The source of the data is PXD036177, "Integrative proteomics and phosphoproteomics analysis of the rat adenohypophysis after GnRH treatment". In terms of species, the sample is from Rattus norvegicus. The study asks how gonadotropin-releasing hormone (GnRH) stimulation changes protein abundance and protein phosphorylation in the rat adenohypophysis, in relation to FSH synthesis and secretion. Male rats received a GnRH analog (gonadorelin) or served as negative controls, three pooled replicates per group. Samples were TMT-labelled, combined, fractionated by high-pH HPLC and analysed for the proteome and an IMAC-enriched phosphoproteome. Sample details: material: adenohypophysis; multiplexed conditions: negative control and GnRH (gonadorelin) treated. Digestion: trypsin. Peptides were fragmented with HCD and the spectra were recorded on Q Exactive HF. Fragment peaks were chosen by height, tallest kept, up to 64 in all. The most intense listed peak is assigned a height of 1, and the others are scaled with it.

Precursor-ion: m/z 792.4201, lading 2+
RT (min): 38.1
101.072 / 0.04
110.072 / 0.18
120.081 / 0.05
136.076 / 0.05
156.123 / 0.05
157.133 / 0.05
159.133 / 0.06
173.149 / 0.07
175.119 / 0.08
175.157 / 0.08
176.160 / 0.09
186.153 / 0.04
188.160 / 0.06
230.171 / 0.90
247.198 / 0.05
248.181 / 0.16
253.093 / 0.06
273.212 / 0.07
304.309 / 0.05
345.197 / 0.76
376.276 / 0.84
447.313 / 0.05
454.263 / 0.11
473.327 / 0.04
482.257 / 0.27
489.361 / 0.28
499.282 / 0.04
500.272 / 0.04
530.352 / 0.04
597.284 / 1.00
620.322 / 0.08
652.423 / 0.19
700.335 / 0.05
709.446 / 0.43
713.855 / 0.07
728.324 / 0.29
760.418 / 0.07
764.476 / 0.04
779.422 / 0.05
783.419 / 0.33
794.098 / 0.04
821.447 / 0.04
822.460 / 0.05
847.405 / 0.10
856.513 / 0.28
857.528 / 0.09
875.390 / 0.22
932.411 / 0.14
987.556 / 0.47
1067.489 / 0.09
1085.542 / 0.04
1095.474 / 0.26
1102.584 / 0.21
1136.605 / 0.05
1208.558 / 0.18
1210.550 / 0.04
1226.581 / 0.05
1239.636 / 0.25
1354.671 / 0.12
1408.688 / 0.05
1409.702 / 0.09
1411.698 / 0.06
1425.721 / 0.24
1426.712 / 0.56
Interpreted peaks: 376.276 y1 +K(+229.16) | 489.361 y2 +I | 652.423 y3 +Y | 709.446 y4 +G | 856.513 y5 +F | 987.556 y6 +M | 1102.584 y7 +D | 1239.636 y8 +H | 620.322 y8 2+ | 345.197 b1 +(+229.16)-D | 482.257 b2 +H | 597.284 b3 +D | 728.324 b4 +M | 875.390 b5 +F | 932.411 b6 +G | 1095.474 b7 +Y | 1208.558 b8 +I | 1085.542 y7-NH3 | 454.263 a2 | 1067.489 a7 | 783.419 precursor-H2O 2+ | 253.093 internal-HD | 110.072 H immonium | 120.081 F immonium | 136.076 Y immonium | 230.171 whole tag
Top candidate: (+229.16)-DHDMFGYIK(+229.16), probability 0.99
Formula: C67[13C]8H112N14[15N]2O19S; Theoretical neutral mass: 1582.8219 Da; Matched intensity: 72%; Source protein: NADH dehydrogenase [ubiquinone] 1 subunit C2 (Ndufc2, A6I691); Protein positions: 87-95; Species: Rattus norvegicus; Observed mass: 1582.826 Da; Order taken from the database: none